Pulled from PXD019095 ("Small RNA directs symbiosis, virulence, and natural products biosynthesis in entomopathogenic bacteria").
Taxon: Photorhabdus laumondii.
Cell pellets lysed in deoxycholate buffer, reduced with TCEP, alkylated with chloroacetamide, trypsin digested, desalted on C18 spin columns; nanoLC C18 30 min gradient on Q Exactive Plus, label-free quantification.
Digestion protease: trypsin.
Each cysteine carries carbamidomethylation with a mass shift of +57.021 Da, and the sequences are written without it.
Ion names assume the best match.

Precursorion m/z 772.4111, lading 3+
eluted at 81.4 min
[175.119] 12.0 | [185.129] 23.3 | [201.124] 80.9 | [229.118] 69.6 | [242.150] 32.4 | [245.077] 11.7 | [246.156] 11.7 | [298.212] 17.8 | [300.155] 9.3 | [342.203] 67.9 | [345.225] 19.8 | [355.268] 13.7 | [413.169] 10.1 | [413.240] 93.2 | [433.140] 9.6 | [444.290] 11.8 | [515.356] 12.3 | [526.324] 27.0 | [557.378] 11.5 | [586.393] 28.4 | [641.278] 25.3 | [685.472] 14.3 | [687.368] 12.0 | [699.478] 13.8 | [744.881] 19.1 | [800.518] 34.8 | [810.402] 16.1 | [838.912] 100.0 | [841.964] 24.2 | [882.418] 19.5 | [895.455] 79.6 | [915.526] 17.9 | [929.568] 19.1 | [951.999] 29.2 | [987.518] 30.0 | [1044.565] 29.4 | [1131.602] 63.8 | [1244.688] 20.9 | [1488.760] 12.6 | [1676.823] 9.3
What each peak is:
- y1, 175.119
- int(IA), 185.129
- a2, 201.124
- b2, 229.118
- int(DE), 245.077
- y2, 246.156
- int(IIA), 298.212
- b3, 342.203
- y3, 345.225
- b4, 413.240
- int(GMDE), 433.140
- y4, 444.290
- b5, 526.324
- y5, 557.378
- y6, 685.472
- y12^2+, 687.368
- y13^2+, 744.881
- y14^2+, 810.402
- y15^2+, 838.912
- y16^2+, 895.455
- y8, 915.526
- y17^2+, 951.999
- y18^2+, 987.518
- y9, 1044.565
- y10, 1131.602
- y11, 1244.688
- y13, 1488.760
- y15, 1676.823
Possible sequences:
  DIIAILGMDELSEDDKLVVAR, probability 99%
PTMs: none
Monoisotopic mass: 2314.2090 Da
Mass error: +1.1 ppm
Intensity explained: 79%
Bond coverage: 18 of 20
Source protein: ATP synthase subunit beta (atpD, Q7NA94)
Position in protein: 373-393
Taxon: Photorhabdus laumondii
Precursor neutral mass: 2314.211 Da
Order not shown by the fragments: D1-I2